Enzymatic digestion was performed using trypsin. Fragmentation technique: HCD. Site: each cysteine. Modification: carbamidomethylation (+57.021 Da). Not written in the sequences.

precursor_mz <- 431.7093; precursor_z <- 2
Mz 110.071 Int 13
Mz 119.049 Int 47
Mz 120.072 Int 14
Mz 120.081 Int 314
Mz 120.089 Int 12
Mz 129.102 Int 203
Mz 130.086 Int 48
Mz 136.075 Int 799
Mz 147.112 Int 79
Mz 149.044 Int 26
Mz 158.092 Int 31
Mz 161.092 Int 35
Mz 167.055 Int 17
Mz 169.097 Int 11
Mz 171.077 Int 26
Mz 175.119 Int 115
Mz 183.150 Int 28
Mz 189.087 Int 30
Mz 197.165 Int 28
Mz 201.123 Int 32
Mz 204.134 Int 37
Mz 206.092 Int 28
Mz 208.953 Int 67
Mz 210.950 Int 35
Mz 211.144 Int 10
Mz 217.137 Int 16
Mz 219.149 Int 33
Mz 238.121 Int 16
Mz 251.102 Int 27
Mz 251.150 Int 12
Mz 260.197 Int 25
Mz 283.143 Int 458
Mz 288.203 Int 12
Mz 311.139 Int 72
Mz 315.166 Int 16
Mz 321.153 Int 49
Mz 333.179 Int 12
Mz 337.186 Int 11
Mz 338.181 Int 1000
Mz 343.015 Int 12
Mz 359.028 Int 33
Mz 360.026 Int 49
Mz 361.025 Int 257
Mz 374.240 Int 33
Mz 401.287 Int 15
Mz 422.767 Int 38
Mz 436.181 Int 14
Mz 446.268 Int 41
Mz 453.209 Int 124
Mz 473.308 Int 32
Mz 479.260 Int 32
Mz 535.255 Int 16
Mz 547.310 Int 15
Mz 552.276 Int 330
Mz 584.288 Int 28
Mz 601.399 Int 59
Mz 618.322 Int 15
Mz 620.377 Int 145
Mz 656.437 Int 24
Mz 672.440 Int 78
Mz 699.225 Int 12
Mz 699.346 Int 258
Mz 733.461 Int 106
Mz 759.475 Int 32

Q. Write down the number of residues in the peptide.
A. 6 residues in total.

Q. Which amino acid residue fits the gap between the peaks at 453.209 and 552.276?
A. Delta = 99.067; match: valine (V) (residue mass 99.068).

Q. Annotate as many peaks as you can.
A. y1 = 175.12; y2 = 338.18; y3 = 453.21; y4 = 552.28; y5 = 699.35; b2 = 311.14; y1-NH3 = 158.09; y2-NH3 = 321.15; y3-NH3 = 436.18; y4-NH3 = 535.26; a2 = 283.14; Imm-F = 120.08; Imm-Y = 136.08

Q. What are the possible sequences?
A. YFVDYR
How sure: almost certain, 99%

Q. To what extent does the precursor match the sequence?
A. Theory gives m/z 431.7083; the error is then +2.3 ppm.

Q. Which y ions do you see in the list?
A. y1, y2, y3, y4 and y5.